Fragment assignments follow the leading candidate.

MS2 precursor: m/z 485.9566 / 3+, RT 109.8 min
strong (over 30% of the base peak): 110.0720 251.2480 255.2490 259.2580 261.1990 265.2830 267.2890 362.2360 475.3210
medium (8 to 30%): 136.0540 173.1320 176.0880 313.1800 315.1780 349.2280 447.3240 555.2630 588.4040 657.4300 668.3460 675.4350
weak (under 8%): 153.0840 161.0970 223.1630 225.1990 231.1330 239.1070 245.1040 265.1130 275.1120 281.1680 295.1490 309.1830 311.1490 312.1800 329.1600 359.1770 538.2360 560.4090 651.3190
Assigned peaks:
mz,ion
312.1800,y2 +HR
555.2630,y4 +NE
668.3460,y5 +I
362.2360,b1 +(tmtpro)-G
475.3210,b2 +I
588.4040,b3 +L
675.4350,b4 +S
295.1490,y2-NH3
538.2360,y4-NH3
651.3190,y5-NH3
657.4300,b4-H2O
447.3240,a2
560.4090,a3
110.0720,H immonium
Possible peptides: {"(tmtpro)-GILSLINEHR": 0.99}
Modifications: a TMTpro tag on the N-terminus; Formula: C58[13C]7H111N17[15N]2O18; Share of listed intensity explained: 38%; Bonds covered: 7 of 9; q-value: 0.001; Precursor neutral mass: 1454.848 Da

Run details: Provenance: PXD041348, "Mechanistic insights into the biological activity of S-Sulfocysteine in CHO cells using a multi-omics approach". Origin (species): Cricetulus griseus. Enzyme: trypsin. The mass spectrometer was timsTOF Pro.